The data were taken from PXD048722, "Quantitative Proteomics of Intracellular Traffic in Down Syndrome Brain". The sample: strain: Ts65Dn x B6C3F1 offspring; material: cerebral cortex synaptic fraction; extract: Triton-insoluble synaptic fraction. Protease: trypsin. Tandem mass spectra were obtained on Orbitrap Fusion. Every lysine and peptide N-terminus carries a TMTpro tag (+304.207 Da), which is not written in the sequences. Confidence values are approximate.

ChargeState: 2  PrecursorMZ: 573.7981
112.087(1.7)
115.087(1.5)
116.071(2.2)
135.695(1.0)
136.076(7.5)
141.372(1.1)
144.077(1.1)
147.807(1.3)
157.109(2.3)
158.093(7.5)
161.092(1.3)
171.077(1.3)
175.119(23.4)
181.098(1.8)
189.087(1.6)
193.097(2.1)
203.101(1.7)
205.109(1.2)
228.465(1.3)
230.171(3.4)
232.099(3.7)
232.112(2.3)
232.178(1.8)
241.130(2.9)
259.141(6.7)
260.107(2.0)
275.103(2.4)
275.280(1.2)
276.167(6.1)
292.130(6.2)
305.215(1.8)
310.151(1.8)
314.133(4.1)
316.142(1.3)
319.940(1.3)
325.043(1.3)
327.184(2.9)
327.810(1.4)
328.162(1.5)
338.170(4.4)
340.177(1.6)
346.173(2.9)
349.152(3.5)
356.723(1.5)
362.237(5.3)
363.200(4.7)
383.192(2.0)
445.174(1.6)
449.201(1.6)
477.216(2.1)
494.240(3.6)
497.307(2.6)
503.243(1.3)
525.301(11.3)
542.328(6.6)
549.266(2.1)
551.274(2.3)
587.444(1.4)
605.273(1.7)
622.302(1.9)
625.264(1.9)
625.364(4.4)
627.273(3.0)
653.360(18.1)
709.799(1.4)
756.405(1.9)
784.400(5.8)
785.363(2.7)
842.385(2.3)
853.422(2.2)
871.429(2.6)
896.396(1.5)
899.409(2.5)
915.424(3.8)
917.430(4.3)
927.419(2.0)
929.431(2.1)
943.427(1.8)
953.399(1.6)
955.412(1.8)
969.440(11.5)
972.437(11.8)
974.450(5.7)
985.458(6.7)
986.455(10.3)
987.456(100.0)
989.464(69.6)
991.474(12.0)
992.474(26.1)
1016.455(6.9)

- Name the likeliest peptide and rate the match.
  GYQMSTR
Probability correct: 99%

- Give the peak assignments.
  112.087 → R-NH3 immonium
136.076 → Y immonium
157.109 → y1-H2O
158.093 → y1-NH3
175.119 → y1
259.141 → y2-NH3
276.167 → y2
305.215 → cleaved tag
346.173 → y3-NH3
362.237 → b1
363.200 → y3
477.216 → y4-NH3
494.240 → y4
497.307 → a2
525.301 → b2
605.273 → y5-NH3
622.302 → y5
625.364 → a3
653.360 → b3
756.405 → a4
784.400 → b4
785.363 → y6
853.422 → b5-H2O
871.429 → b5

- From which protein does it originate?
  Glutamate receptor ionotropic, NMDA 1 (Grin1, P35438), residues 391 to 397.

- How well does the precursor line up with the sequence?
  The mass error is -0.6 ppm, as the calculated m/z is 573.7985.

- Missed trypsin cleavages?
  Missed sites: 0.

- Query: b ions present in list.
  b1, b2, b3, b4 and b5.